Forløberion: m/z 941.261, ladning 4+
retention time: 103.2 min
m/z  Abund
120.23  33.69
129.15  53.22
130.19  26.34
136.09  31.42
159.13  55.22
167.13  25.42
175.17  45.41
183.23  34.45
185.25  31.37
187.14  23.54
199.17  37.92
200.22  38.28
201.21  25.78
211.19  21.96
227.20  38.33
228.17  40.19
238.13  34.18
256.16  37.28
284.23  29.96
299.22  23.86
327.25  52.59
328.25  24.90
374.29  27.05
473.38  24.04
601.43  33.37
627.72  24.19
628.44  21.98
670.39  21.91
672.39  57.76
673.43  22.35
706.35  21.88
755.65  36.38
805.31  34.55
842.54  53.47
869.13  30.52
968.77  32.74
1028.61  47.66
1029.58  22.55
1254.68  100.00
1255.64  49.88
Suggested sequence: KISDLLKEPLWSVVQAQPSAAVFPEGEGLAQVQAR
Assignment confidence: 0.90
Mods: none
Chemical formula: C170H273N45O51
Bonds covered: 14 of 34
Precursor neutral mass: 3761.015 Da
Explained peaks:
mz,ion
175.17,y1
374.29,y3
473.38,y4
601.43,y5
672.39,y6
842.54,y8
1028.61,y10
1254.68,y12
670.39,b6
706.35,b12^2
755.65,b13^2
805.31,b14^2
869.13,b15^2
968.77,b17^2
228.17,y2-H2O
120.23,immonium F
159.13,immonium W
673.43,y6+i
1029.58,y10+i
1255.64,y12+i

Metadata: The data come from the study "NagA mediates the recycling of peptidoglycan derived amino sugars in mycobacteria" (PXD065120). The sample is from Mycolicibacterium smegmatis. Experimental condition: material: whole cells; medium: Middlebrook 7H9; time: mid-exponential phase (OD600 0.8); genotype: nagA deletion mutant. Protease: trypsin. Instrument for these spectra: Orbitrap Fusion. Low-resolution MS/MS; allow 0.5 m/z on fragment masses.